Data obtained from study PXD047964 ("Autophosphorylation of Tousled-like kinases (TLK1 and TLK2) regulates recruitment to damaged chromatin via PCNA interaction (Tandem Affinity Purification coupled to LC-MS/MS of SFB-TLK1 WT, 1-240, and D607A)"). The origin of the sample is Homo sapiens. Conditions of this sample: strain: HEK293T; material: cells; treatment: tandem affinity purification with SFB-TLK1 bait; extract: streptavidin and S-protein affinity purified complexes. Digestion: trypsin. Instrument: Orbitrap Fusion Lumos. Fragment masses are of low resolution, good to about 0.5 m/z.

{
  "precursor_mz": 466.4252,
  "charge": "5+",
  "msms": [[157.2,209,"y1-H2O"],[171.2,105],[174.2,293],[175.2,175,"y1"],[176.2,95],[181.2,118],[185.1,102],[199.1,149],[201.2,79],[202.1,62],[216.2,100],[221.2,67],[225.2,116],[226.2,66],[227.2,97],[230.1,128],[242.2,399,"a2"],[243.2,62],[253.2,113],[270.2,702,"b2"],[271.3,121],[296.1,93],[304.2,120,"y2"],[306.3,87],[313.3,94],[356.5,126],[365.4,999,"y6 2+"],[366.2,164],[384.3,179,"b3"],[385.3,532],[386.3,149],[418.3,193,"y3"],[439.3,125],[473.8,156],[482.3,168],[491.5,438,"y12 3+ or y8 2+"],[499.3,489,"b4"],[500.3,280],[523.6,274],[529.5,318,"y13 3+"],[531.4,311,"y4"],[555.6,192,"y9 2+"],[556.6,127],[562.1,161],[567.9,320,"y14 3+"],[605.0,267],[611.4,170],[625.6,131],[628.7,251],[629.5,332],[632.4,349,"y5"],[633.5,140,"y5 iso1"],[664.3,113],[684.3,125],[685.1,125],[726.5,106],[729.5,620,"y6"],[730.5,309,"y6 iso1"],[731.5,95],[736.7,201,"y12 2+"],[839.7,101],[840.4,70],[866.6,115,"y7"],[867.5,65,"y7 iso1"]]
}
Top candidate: RINN[+0.9840]EDNSQFKDHPTLNER, toss-up, 50%; RIN[+0.9840]NEDNSQFKDHPTLNER, long shot, 35%; RINNEDN[+0.9840]SQFKDHPTLNER, long shot, 5%
Protein: Serine/threonine-protein kinase tousled-like 1 (TLK1, Q9UKI8)
Protein positions: 437-455
Taxon: Homo sapiens
Measured neutral mass: 2327.090 Da